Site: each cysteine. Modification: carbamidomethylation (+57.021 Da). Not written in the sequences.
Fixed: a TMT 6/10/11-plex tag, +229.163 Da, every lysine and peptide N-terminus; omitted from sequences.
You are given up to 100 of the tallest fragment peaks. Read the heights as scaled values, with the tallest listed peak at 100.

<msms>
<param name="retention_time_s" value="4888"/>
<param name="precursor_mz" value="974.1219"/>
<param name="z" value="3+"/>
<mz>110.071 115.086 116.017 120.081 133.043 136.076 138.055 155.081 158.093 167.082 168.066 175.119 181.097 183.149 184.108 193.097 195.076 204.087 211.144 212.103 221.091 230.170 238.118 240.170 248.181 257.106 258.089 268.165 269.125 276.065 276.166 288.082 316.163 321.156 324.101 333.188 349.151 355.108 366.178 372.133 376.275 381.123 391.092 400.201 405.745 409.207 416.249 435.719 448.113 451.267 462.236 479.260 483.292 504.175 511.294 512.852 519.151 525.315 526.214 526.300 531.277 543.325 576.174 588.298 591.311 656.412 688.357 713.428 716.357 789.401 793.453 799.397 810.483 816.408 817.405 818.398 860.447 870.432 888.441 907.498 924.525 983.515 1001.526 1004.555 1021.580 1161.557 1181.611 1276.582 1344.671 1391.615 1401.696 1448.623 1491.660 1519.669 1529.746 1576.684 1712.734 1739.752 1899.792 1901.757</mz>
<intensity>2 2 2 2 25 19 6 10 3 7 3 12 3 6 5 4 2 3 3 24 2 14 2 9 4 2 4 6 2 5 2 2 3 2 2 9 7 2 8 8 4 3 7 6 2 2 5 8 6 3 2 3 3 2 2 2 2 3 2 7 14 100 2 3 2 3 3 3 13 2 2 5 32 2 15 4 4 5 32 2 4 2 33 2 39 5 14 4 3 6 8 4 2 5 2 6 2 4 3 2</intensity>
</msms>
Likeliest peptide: WDGQTAICDDGAGYCPNPGIPIGTR
How sure: almost certain
PTMs: only the fixed ones | Bond coverage: 23 of 24 | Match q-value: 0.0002 | From protein: Complement factor B (CFB, A0A8C0RS56) | Position in protein: 181-205 | Taxon: Canis lupus | Observed mass: 2919.344 Da
Assignments: y1 at 175.119 | y2 at 276.166 | y3 at 333.188 | y5 at 543.325 | y6 at 656.412 | y7 at 713.428 | y8 at 810.483 | y8 2+ at 405.745 | y9 at 924.525 | y10 at 1021.580 | y10 2+ at 511.294 | y11 at 1181.611 | y11 2+ at 591.311 | y12 at 1344.671 | y13 at 1401.696 | y15 at 1529.746 | b1 at 416.249 | b2 at 531.277 | b3 at 588.298 | b4 at 716.357 | b5 at 817.405 | b6 at 888.441 | b7 at 1001.526 | b8 at 1161.557 | b9 at 1276.582 | b10 at 1391.615 | b11 at 1448.623 | b12 at 1519.669 | b13 at 1576.684 | b14 at 1739.752 | b15 at 1899.792 | y1-NH3 at 158.093 | y3-NH3 at 316.163 | y5-H2O at 525.315 | y5-NH3 at 526.300 | y8-NH3 at 793.453 | y9-NH3 at 907.498 | y10-NH3 at 1004.555 | b5-H2O at 799.397 | b6-H2O at 870.432 | b7-H2O at 983.515 | a4 at 688.357 | a6 at 860.447 | internal-PG at 155.081 | internal-IP-CO at 183.149 | internal-PN-CO at 184.108 | internal-GY-CO at 193.097 | internal-IP at 211.144 | internal-PN at 212.103 | internal-GY at 221.091 | internal-CP at 258.089 | internal-PGI at 268.165 | internal-NPG at 269.125 | internal-CD at 276.065 | internal-DDG at 288.082 | internal-YC at 324.101 | internal-GAGY at 349.151 | internal-PNPG at 366.178 | internal-CPN at 372.133 | internal-GYC at 381.123 | internal-CDD at 391.092 | internal-CDDG at 448.113 | internal-PNPGI at 479.260 | internal-ICDD at 504.175 | imm. C(cam) at 133.043 | imm. Y at 136.076 | cleaved tag at 230.170

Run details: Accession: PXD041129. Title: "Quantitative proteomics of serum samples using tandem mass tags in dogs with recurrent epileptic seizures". Source species: Canis lupus. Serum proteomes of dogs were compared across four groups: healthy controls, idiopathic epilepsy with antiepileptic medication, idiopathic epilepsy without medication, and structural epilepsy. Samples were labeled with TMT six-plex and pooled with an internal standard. Serum proteins reduced, alkylated, acetone precipitated, trypsin digested, TMT six-plex labeled, combined with internal standard pool; nanoLC C18 120 min gradient, Q Exactive Plus DDA Top8. Experimental condition: material: serum. Cleaved with trypsin.